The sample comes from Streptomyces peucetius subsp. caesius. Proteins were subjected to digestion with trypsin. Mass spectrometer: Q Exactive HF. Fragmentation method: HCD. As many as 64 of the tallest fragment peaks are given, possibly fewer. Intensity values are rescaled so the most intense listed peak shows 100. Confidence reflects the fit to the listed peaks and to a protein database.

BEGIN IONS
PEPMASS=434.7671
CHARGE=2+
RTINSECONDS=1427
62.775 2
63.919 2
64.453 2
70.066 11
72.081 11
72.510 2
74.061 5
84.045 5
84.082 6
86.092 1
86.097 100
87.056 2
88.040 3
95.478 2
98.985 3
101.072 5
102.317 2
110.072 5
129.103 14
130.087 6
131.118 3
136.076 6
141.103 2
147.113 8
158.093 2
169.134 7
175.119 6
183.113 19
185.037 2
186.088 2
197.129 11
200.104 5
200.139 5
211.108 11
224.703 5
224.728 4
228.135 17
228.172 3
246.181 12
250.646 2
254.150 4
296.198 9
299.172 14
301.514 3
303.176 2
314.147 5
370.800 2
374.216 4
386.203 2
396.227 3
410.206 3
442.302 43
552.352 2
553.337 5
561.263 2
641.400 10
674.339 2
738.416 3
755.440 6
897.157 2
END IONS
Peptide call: LNAQPVVK, 99%
Modified residues: none | Chemical formula: C39H69N11O11 | Calculated monoisotopic mass: 867.5178 Da | Mass error: +2.1 ppm | Explained intensity: 77% | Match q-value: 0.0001 | Protein: UDP-N-acetylglucosamine--N-acetylmuramyl-(pentapeptide) pyrophosphoryl-undecaprenol N-acetylglucosamine transferase (murG, A0ABY6I3R8) | Residues: 293-300 | Order not fixed by the main ion series: P5-V6
Labelled peaks: 147.113: y1 | 246.181: y2 | 442.302: y4 | 641.400: y6 | 755.440: y7 | 228.135: b2 | 299.172: b3 | 129.103: y1-H2O | 130.087: y1-NH3 | 228.172: y2-H2O | 553.337: y5-NH3 | 738.416: y7-NH3 | 211.108: b2-NH3 | 410.206: b4-NH3 | 200.139: a2 | 158.093: internal NA-CO | 169.134: internal PV-CO | 186.088: internal NA | 197.129: internal PV | 200.104: internal AQ | 296.198: internal PVV | 314.147: internal NAQ | 396.227: internal AQPV | 70.066: imm P | 72.081: imm V | 84.045: imm Q-NH3 | 84.082: imm K-NH3 | 86.097: imm L/I | 87.056: imm N | 101.072: imm Q